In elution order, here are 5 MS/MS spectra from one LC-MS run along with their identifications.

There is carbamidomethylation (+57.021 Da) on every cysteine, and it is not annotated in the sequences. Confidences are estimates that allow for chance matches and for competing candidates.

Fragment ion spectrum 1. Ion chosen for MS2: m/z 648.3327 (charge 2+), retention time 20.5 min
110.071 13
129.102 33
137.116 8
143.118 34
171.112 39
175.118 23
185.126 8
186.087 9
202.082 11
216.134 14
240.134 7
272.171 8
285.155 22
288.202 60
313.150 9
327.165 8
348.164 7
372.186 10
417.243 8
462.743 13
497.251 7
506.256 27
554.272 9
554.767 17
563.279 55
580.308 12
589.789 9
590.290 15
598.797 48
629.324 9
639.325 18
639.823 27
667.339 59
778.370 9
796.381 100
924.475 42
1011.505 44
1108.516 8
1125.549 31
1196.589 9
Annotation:
  175.118 y1
  288.202 y2
  417.243 y3
  580.308 y4
  667.339 y5
  796.381 y6
  924.475 y7
  462.743 y7^2
  1011.505 y8
  506.256 y8^2
  1125.549 y9
  563.279 y9^2
  1196.589 y10
  598.797 y10^2
  171.112 b2
  285.155 b3
  372.186 b4
  629.324 b6
  778.370 y6-H2O
  497.251 y8-H2O^2
  1108.516 y9-NH3
  554.272 y9-H2O^2
  554.767 y9-NH3^2
  589.789 y10-H2O^2
  143.118 a2
  639.325 precursor-H2O^2
  639.823 precursor-NH3^2
  186.087 int. AN
  202.082 int. NS
  216.134 int. SK
Candidate sequences:
#1 VANSKESYELR - 99%
Modified residues: none
Backbone bonds with an ion: 10 of 10
Protein: Large ribosomal subunit protein eL22 (RPL22, P35268)
Observed mass: 1294.651 Da

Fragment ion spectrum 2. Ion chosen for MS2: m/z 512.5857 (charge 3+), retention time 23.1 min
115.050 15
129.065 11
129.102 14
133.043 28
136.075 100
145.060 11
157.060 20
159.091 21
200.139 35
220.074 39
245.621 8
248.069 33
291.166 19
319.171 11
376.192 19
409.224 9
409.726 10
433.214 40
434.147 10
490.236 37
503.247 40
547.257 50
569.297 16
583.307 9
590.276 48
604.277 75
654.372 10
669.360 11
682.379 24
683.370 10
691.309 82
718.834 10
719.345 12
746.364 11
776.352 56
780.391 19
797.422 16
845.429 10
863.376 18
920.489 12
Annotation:
  319.171 y3
  376.192 y4
  433.214 y5
  490.236 y6
  245.621 y6^2
  547.257 y7
  604.277 y8
  691.309 y9
  718.834 y15^2
  569.297 b5
  682.379 b6
  845.429 b7
  115.050 int. GG
  145.060 int. SG
  583.307 int. PKEDI
  746.364 int. PKEDIY
  136.075 Imm-Y
Candidate sequences:
#1 VPKEDIYSGGGGGGSR - 99%
Modified residues: none
Backbone bonds with an ion: 10 of 15
Protein: Heterogeneous nuclear ribonucleoprotein A0 (HNRNPA0, Q13151)
Observed mass: 1534.735 Da

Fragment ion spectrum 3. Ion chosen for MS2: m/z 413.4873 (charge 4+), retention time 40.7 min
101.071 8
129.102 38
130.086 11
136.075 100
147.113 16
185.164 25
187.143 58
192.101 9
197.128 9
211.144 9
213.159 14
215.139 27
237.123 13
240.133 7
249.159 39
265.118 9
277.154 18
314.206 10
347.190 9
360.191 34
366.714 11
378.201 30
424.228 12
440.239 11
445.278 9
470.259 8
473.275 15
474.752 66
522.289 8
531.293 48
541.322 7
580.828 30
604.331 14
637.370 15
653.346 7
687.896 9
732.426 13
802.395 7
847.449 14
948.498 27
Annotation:
  147.113 y1
  347.190 y3
  604.331 y5
  732.426 y6
  366.714 y6^2
  847.449 y7
  424.228 y7^2
  948.498 y8
  474.752 y8^2
  531.293 y9^2
  580.828 y10^2
  637.370 y11^2
  687.896 y12^2
  277.154 b2
  378.201 b3
  129.102 y1-H2O
  130.086 y1-NH3
  522.289 y9-H2O^2
  360.191 b3-H2O
  473.275 b4-H2O
  249.159 a2
  185.164 int. LV-CO
  187.143 int. TL-CO
  197.128 int. TL-H2O
  213.159 int. LV
  215.139 int. TL
  237.123 int. YT-CO
  265.118 int. YT
  314.206 int. TLV
  136.075 Imm-Y
Candidate sequences:
#1 LYTLVITDKEKAEK - 99%
Modified residues: none
Backbone bonds with an ion: 10 of 13
Protein: Large ribosomal subunit protein eL38 (RPL38, P63173)
Observed mass: 1649.920 Da

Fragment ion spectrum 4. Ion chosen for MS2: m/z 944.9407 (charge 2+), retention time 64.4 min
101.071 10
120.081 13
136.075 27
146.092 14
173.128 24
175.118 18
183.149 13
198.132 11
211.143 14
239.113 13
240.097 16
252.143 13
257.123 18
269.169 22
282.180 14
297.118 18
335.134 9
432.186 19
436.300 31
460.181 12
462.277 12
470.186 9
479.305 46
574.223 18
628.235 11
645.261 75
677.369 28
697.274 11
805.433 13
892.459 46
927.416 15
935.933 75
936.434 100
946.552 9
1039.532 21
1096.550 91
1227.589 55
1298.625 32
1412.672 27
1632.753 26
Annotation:
  175.118 y1
  677.369 y6
  805.433 y7
  892.459 y8
  1039.532 y9
  1096.550 y10
  1227.589 y11
  1298.625 y12
  1412.672 y13
  1632.753 y15
  257.123 b2
  239.113 b2-H2O
  240.097 b2-NH3
  297.118 b3-NH3
  460.181 b4-NH3
  574.223 b5-NH3
  645.261 b6-NH3
  101.071 a1
  935.933 precursor-H2O^2
  936.434 precursor-NH3^2
  335.134 int. GYN
  120.081 Imm-F
  136.075 Imm-Y
Candidate sequences:
#1 QQGYNAMGFSQGGQFLR - 99%
Modified residues: none
Backbone bonds with an ion: 10 of 16
Protein: Palmitoyl-protein thioesterase 1 (PPT1, P50897)
Observed mass: 1887.867 Da

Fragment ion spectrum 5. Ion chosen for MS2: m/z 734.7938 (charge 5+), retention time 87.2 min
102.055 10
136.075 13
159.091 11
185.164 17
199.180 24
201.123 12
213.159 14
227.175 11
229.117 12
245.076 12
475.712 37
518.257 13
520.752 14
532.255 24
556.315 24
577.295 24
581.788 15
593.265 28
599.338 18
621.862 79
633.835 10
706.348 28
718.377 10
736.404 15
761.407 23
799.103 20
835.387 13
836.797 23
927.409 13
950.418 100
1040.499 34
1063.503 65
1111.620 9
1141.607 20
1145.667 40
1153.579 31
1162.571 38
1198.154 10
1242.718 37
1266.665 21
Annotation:
  599.338 y5
  1145.667 y10
  1242.718 y11
  621.862 y11^2
  1141.607 y20^2
  761.407 y20^3
  1198.154 y21^2
  799.103 y21^3
  836.797 y22^3
  593.265 b5
  706.348 b6
  835.387 b7
  950.418 b8
  475.712 b8^2
  1063.503 b9
  532.255 b9^2
  1162.571 b10
  581.788 b10^2
  227.175 y2-H2O
  185.164 int. LV-CO
  201.123 int. DL-CO
  213.159 int. LV
  229.117 int. DL
  245.076 int. ED
  102.055 Imm-E
  136.075 Imm-Y
Candidate sequences:
#1 YRGSEIEDLVLLDEESRPVNLPPALKHPQELL - 90%
Modified residues: none
Backbone bonds with an ion: 11 of 31
Protein: CDKN2A-interacting protein (CDKN2AIP, Q9NXV6)
Observed mass: 3668.933 Da

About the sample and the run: Species sampled: Homo sapiens. The sample: extract: whole proteome; method: triplex SILAC (light/medium/heavy), basic reversed-phase fractionation, Q Exactive; silac mix: light lenalidomide 1 uM, medium lenalidomide 10 uM, heavy DMSO; fraction: 12. Frag. method: HCD.